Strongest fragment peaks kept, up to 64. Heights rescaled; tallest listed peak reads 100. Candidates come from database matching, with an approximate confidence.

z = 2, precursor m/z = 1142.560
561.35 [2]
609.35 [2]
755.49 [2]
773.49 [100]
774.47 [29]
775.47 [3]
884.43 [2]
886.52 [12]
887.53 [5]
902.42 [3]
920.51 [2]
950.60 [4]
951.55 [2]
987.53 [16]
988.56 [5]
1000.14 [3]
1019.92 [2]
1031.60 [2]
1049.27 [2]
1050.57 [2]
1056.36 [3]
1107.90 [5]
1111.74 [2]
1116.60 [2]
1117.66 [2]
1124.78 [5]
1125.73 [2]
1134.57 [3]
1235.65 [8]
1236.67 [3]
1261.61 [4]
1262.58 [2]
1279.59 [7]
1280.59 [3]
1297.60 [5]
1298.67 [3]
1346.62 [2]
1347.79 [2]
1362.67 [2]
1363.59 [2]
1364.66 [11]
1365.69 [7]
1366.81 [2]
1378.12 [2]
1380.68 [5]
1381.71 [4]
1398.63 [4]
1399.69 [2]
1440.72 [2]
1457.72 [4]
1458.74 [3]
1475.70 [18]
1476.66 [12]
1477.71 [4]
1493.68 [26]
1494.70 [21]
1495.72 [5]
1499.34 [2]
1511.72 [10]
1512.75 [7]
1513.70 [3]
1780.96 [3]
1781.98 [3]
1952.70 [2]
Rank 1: DSTTVTDSIETFTLPDDISVK
Confidence: very likely
Calculated monoisotopic mass: 2283.1006 Da; Cleavages seen: 8 of 20; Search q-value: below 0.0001; Protein's organism: Magallana gigas; Neutral mass: 2283.105 Da; Order not shown by the fragments: D1-V5, T6-I9, P15-D16, D17-K21
Interpreted peaks: 561.35 y5 | 609.35 y11-H2O^2 | 755.49 y7-H2O | 773.49 y7 | 774.47 y7+i | 886.52 y8 | 887.53 y8+i | 902.42 b9-H2O | 920.51 b9 | 987.53 y9 | 988.56 y9+i | 1031.60 b10-H2O | 1116.60 y10-H2O | 1134.57 y10 | 1235.65 y11 | 1236.67 y11+i | 1279.59 b12-H2O | 1297.60 b12 | 1298.67 b12+i | 1346.62 y12-H2O | 1347.79 y12-H2O+i | 1364.66 y12 | 1365.69 y12+i | 1380.68 b13-H2O | 1381.71 b13-H2O+i | 1398.63 b13 | 1399.69 b13+i | 1493.68 b14-H2O | 1494.70 b14-H2O+i | 1511.72 b14 | 1512.75 b14+i | 1780.96 y16 | 1781.98 y16+i

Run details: Taxonomy: Magallana gigas. Conditions of this sample: material: gill mitochondria; extract: phosphoprotein-enriched mitochondrial proteins. Protease for the digest: trypsin. Fragment masses are of low resolution, good to about 0.5 m/z.